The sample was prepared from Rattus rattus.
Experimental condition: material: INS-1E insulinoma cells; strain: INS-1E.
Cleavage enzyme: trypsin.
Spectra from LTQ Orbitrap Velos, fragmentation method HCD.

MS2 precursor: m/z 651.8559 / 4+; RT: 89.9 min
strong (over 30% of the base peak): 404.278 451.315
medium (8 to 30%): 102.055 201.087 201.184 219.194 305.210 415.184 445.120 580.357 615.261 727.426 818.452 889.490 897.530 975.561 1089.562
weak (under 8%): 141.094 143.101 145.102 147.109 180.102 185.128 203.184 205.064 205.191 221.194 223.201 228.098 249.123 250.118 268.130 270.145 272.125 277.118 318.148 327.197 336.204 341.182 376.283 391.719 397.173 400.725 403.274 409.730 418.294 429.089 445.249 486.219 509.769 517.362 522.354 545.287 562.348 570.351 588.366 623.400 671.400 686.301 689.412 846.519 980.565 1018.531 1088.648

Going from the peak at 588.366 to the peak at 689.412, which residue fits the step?
They sit 101.046 apart, and that matches threonine (T) (residue mass 101.048).

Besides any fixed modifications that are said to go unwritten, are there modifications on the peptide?
Yes. Modification(s): an iTRAQ 8-plex tag on the N-terminus, oxidation on M14 and an iTRAQ 8-plex tag on K19.

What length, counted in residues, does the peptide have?
19 residues in total.

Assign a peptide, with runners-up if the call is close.
[iTRAQ8plex]-VPSTEAEALASSLM[Oxidation]GLFEK[iTRAQ8plex]
Estimated probability: 0.99

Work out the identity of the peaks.
102.055 [imm(E)], 185.128 [internal-AL], 201.087 [internal-EA], 205.064 [internal-M[Oxidation]G], 249.123 [internal-FE-CO], 272.125 [internal-AEA], 277.118 [internal-FE], 305.210 [intact tag], 318.148 [internal-LM[Oxidation]G], 376.283 [a1], 404.278 [b1], 415.184 [internal-PSTE], 451.315 [y1], 486.219 [internal-PSTEA], 562.348 [y2-H2O], 570.351 [b3-H2O], 580.357 [y2], 588.366 [b3], 615.261 [internal-PSTEAE], 671.400 [b4-H2O], 689.412 [b4], 727.426 [y3], 818.452 [b5], 889.490 [b6], 897.530 [y5], 980.565 [y6-CH4SO], 1018.531 [b7], 1089.562 [b8]

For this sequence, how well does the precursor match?
Compared with the calculated m/z (651.8567), the error amounts to -1.3 ppm.

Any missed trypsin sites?
None present.